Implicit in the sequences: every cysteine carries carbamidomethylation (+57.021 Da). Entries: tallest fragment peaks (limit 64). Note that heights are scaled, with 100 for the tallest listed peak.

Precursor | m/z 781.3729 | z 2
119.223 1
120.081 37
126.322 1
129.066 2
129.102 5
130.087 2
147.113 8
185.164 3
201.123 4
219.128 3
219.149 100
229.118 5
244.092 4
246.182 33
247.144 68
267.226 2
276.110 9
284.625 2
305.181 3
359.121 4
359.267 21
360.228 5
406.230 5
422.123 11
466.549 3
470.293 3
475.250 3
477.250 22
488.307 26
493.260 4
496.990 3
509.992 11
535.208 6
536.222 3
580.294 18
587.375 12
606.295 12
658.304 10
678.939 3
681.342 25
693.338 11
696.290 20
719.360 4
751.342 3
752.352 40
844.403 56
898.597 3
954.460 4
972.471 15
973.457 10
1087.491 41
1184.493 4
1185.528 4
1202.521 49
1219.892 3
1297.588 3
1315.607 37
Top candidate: FVLDDQYTSSTGTK
ID confidence: 0.99
Modifications: none
Molecular formula: C68H104N16O26
Calculated mass: 1560.7308 Da
Precursor error: +0.3 ppm
Share of listed intensity explained: 63%
Bond coverage: 11 of 13
Taxon: Homo sapiens
Identified fragments: a2 = 219.149; b2 = 247.144; y8 = 844.403; y11 = 1202.521; y10 = 1087.491; y12 = 1315.607; imm. F = 120.081; y7 = 681.342; y6 = 580.294; y9 = 972.471; y12 2+ = 658.304; y1 = 147.113; b3 = 360.228; y1-H2O = 129.102; y4 = 406.230; internal-LD = 229.118; y5 = 493.260; internal-DDQ = 359.121; internal-LD-CO = 201.123; y9-H2O = 954.460; internal-DQ = 244.092; y3 = 305.181; y12-H2O = 1297.588; y1-NH3 = 130.087

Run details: Organism(s): Homo sapiens. Proteolysis: trypsin. Fragment ions were generated by HCD.